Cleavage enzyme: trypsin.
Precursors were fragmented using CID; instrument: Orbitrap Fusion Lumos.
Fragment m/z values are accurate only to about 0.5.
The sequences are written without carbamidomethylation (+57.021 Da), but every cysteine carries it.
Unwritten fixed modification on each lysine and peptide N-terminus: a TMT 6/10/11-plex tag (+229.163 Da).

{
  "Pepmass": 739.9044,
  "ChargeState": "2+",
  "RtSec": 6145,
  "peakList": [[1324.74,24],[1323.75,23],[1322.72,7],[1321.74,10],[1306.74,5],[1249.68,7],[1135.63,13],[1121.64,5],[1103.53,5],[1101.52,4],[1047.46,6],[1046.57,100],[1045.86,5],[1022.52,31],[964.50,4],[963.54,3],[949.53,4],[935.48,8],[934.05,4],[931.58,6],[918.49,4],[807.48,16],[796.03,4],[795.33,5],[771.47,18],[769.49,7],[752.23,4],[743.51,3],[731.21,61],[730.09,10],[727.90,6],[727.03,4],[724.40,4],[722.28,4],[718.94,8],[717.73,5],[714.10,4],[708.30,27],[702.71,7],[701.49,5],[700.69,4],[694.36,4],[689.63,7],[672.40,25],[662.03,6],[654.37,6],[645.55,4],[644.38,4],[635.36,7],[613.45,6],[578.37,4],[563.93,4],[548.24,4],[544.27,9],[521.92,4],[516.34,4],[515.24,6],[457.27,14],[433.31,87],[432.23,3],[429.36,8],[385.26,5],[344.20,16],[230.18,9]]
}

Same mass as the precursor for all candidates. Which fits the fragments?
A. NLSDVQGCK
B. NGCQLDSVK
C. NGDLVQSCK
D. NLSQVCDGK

D: NLSQVCDGK.

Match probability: 0.99
Peak labels: b1+ (344.20) | a2+ (429.36) | y2+ (433.31) | b2+ (457.27) | b3+ (544.27) | y3+ (548.24) | a4+ (644.38) | b4-H2O+ (654.37) | b4+ (672.40) | y4+ (708.30) | prec-H2O++ (731.21) | a5+ (743.51) | b5+ (771.47) | y5+ (807.48) | y6-NH3+ (918.49) | b6+ (931.58) | y6+ (935.48) | y7+ (1022.52) | b7+ (1046.57) | b7+ isotope (1047.46) | b8+ (1103.53) | y8+ (1135.63)